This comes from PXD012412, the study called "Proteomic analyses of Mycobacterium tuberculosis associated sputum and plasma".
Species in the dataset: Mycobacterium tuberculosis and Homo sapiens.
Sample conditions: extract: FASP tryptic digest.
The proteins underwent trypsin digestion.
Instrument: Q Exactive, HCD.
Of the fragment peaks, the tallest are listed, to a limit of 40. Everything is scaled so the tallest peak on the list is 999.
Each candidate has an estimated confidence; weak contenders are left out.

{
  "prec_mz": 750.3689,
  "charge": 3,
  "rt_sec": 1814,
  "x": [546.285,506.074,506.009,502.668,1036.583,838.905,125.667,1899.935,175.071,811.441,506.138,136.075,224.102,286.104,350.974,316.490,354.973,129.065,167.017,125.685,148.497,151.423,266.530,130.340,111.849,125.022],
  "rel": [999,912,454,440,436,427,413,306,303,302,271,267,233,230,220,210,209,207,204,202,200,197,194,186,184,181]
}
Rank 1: none found